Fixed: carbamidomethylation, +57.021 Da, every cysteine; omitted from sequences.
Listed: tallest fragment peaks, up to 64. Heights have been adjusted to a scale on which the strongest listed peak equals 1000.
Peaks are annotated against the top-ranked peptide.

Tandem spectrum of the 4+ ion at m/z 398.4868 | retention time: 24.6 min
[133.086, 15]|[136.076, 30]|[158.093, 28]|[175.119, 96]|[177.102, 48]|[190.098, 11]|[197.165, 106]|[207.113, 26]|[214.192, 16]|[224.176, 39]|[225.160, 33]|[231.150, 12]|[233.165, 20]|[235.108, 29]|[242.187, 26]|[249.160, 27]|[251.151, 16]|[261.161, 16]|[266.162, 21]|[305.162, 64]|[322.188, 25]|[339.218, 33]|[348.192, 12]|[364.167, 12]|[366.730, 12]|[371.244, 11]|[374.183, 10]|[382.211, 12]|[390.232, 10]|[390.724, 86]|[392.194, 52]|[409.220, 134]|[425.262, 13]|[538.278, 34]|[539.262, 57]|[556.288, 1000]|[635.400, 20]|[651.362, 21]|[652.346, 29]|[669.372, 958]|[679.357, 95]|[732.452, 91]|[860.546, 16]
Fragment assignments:
ion	m/z
immonium Y	136.076
y1-NH3	158.093
y1	175.119
a2	177.102
y4-NH3^2	261.161
y6^2	366.730
y3	425.262
y5	635.400
y6	732.452
y7	860.546
Match: GFIYIHKPPLHIR
Estimated probability: 0.90
Modifications: none; Formula: C78H119N21O15; Calculated monoisotopic mass: 1589.9195 Da; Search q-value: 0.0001; Measured neutral mass: 1589.918 Da; Residues the ladder does not order: G1-H6, P9-L10, H11-I12

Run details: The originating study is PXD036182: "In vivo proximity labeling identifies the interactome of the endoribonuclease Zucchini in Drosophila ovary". Organism: Drosophila melanogaster. The sample: material: ovary; genotype: transgenic Zucchini-TurboID; treatment: bait: Zucchini-TurboID; extract: streptavidin-enriched biotinylated peptides. Enzymatic digestion was performed using trypsin. Spectra from Orbitrap Eclipse, fragmentation method HCD.